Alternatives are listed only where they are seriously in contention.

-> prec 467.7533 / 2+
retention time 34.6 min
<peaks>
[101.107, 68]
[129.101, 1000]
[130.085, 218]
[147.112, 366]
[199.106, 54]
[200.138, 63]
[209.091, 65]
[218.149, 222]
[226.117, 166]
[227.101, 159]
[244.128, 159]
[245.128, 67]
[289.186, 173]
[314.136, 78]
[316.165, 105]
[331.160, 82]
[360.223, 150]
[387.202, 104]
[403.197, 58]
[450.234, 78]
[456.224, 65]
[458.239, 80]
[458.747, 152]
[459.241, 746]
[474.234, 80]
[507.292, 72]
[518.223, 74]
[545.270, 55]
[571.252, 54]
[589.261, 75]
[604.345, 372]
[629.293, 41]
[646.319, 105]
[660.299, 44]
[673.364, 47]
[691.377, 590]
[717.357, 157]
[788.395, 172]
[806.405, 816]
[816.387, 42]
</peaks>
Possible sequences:
1) KDSPFAAAK, confident, 99%
PTMs: none
Formula: C42H67N11O13
Monoisotopic mass: 933.4920 Da
Backbone bonds with an ion: 8 of 8
Organism: [Clostridium] asparagiforme
Observed mass: 933.492 Da
Residues the ladder does not order: none
Explained peaks:
101.11,a1
129.10,y1-H2O
130.09,y1-NH3
147.11,y1
200.14,y2-H2O
218.15,y2
226.12,b2-H2O
227.10,b2-NH3
244.13,b2
245.13,int PF
289.19,y3
314.14,b3-NH3
316.17,int PFA
331.16,b3
360.22,y4
387.20,int PFAA
403.20,int SPFA
458.24,int PFAAA
458.75,parent-H2O++
459.24,parent-NH3++
507.29,y5
604.35,y6
629.29,b6-NH3
646.32,b6
673.36,y7-H2O
691.38,y7
717.36,b7
788.40,b8
806.41,y8

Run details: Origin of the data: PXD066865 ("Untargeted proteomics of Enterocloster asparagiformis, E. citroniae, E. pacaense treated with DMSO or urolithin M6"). Conditions of this sample: material: cell lysate; treatment: vehicle (DMSO); time: 4 h. The digesting enzyme was trypsin. Measured on Orbitrap Fusion.